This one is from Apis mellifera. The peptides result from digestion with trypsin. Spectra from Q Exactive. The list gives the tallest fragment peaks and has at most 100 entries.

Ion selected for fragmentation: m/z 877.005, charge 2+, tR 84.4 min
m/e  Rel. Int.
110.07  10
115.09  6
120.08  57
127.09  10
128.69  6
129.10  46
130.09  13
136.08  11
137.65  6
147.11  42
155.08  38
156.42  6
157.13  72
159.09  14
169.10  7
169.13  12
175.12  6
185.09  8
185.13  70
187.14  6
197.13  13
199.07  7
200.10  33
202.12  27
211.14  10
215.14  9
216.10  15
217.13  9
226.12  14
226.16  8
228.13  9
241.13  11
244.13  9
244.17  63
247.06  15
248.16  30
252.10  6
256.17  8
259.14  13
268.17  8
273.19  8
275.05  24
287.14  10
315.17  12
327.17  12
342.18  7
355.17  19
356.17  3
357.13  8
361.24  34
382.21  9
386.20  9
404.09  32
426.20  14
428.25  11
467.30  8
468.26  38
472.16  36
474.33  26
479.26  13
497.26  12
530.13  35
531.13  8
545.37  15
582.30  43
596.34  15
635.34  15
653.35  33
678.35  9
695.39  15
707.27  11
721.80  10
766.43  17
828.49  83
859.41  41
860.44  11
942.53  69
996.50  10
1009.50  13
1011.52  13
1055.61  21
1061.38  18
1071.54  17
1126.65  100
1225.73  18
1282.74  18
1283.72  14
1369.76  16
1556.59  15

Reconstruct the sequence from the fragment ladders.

The precursor sits at m/z 877.005 with charge 2+, so the neutral mass is 1751.995 Da.

y ladder, read from the C-terminal end, beginning with water plus a proton (19.018):
y1 147.11: +128.09 = K
y2 248.16: +101.05 = T
y3 361.24: +113.08 = L/I
y4 474.33: +113.09 = L/I
y5 545.37: +71.04 = A
y7 828.49: +283.12 = a gap that fits P + W (order open)
y8 942.53: +114.04 = N
y9 1055.61: +113.08 = L/I
y10 1126.65: +71.04 = A
y11 1225.73: +99.08 = V
y12 1282.74: +57.01 = G
y13 1369.76: +87.02 = S
Taking the last y ion from MH+ leaves 383.24 = an unresolved gap

The b series goes from the N-terminus, and its starting value is a proton (1.007):
b2 185.13: +184.12 = a gap that fits A + L/I (order open)
b3 256.17: +71.04 = A

Joining the ladders at b 256.17 and y 1369.76: 128.08 = Q

These singly charged ions give only part of the sequence: [184.12 Da]AQSGVALN[283.12 Da]ALLTK. I and L are not distinguished.

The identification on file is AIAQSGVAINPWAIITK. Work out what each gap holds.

184.12 = AI (calculated 184.121)
283.12 = PW (calculated 283.132)
Whole peptide: calculated 1751.993 Da, measured 1751.995.

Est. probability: 99%
Assignments:
1126.65	y10
828.49	y7
157.13	a2
185.13	b2
942.53	y8
129.10	y1-H2O
147.11	y1
468.26	int. PWAI
361.24	y3
248.16	y2
474.33	y4
1055.61	y9
1225.73	y11
1282.74	y12
1369.76	y13
545.37	y5
226.12	int. SGV-H2O
159.09	imm(W)
130.09	y1-NH3
315.17	int. SGVA
287.14	int. AQS
228.13	int. GVA
244.13	int. SGV
256.17	b3